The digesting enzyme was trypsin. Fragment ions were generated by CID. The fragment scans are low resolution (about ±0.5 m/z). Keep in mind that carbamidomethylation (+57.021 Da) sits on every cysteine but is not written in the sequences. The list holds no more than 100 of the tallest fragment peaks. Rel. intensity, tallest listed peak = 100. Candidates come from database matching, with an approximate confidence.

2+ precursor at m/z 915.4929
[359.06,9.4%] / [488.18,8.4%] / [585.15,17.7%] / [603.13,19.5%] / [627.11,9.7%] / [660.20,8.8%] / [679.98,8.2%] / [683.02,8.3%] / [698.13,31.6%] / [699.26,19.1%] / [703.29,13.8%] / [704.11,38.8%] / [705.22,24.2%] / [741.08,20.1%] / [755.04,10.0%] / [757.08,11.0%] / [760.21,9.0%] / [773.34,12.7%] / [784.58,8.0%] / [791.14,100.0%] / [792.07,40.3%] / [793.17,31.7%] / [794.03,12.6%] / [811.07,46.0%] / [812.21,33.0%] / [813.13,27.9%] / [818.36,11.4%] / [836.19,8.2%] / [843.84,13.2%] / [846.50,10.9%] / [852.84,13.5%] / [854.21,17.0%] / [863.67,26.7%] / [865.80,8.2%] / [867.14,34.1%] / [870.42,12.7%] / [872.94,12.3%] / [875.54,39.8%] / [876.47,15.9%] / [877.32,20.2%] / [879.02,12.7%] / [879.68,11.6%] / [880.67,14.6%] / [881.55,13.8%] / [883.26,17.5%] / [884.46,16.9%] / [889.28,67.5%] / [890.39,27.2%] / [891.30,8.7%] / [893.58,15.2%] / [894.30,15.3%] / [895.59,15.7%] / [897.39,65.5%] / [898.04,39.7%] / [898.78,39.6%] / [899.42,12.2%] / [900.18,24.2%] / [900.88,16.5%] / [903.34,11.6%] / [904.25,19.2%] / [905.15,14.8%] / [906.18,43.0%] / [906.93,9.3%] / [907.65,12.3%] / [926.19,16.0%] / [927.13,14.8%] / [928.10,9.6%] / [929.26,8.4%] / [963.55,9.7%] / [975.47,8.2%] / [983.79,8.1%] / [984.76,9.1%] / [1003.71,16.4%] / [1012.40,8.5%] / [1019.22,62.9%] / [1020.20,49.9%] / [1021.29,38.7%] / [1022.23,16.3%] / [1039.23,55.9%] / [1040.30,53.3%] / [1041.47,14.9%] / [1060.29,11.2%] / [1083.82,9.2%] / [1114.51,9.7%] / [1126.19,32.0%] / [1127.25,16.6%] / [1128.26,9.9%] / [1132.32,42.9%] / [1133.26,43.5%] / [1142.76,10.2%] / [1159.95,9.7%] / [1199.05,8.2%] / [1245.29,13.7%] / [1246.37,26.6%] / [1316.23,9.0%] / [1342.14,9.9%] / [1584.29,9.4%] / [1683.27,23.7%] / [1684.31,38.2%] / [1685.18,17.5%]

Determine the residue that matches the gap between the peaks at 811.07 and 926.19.
The separation is 115.12, consistent with aspartate (D) at residue mass 115.03.

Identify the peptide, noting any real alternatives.
GIDLDALLDLSTDELVK
Match confidence: 99%

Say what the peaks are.
359.06,y3
488.18,y4
585.15,b6 or y5-H2O
603.13,y5
698.13,b7
704.11,y6
791.14,y7
792.07,y7 iso1
811.07,b8
904.25,y8
906.18,precursor-H2O^2
926.19,b9
1019.22,y9
1020.20,y9 iso1
1039.23,b10
1126.19,b11
1127.25,b11 iso1
1132.32,y10
1245.29,y11